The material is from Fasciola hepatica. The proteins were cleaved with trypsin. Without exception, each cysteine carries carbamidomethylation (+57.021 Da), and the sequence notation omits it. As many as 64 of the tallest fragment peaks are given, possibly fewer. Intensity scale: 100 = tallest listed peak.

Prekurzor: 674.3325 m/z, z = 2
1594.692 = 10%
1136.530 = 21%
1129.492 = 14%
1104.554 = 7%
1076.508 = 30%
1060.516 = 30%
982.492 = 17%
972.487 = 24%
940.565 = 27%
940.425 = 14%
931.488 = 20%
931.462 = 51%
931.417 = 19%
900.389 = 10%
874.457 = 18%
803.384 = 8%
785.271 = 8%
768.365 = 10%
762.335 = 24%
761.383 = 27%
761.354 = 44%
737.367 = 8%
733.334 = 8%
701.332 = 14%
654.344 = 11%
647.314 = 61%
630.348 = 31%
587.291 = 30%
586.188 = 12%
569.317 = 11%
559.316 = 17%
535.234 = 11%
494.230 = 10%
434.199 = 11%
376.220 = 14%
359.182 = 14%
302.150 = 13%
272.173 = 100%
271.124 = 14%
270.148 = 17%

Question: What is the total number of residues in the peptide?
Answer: 12 residues.

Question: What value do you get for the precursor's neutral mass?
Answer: That works out to 1346.650 Da: (m/z − 1.00728) × 2.

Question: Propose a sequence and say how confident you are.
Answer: SSLEGINPYDPR (99%)

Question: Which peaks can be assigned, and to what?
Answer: 272.17 is y2 +PR, 647.31 is y5 +PYD, 761.35 is y6 +N, 874.46 is y7 +I, 931.46 is y8 +G, 1060.52 is y9 +E, 587.29 is y10++ +L, 1076.51 is b10, 270.15 is b3-H2O

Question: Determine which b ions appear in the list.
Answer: b10.

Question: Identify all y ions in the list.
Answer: y2, y5, y6, y7, y8, y9 and y10.

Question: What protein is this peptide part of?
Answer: Protein F37C4.5 (D915_000322, A0A4E0S474), residues 863 to 874.

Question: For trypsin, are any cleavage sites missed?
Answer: There are none.